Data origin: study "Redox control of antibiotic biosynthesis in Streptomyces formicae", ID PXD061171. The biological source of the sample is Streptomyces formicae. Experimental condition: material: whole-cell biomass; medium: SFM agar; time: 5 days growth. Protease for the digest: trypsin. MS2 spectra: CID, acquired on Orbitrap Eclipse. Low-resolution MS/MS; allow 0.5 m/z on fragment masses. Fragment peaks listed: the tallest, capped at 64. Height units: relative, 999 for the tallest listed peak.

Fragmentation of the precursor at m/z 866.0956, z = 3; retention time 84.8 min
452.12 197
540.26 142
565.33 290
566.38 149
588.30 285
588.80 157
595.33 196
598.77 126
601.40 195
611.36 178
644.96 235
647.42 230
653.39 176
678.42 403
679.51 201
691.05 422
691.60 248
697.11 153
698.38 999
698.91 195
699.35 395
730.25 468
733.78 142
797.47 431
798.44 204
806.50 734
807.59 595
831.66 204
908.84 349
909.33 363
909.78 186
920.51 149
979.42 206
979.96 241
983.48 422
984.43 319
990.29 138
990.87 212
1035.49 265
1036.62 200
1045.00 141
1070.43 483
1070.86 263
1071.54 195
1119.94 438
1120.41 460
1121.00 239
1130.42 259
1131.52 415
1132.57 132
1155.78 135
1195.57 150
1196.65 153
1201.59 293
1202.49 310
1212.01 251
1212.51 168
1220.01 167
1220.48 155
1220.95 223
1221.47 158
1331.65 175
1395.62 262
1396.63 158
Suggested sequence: [TMTpro]-FLLQGGDC[Carbamidomethyl]AEAFDAVSADHIR - almost certain, 99%
Backbone bonds with an ion: 13 of 20; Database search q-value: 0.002; Observed mass: 2595.265 Da; Residues the ladder does not order: F1-L2, A9-E10, D13-A14, D18-R21
Peak annotations: 540.26 (y4), 565.33 (b2), 601.40 (y11 2+), 611.36 (y5), 678.42 (b3), 679.51 (b3 13C), 698.38 (y6), 733.78 (b11 2+), 797.47 (y7), 798.44 (y7 13C), 806.50 (b4), 920.51 (b6), 983.48 (y9), 984.43 (y9 13C), 1035.49 (b7), 1036.62 (b7 13C), 1130.42 (y10), 1195.57 (b8), 1201.59 (y11), 1395.62 (b10), 1396.63 (b10 13C)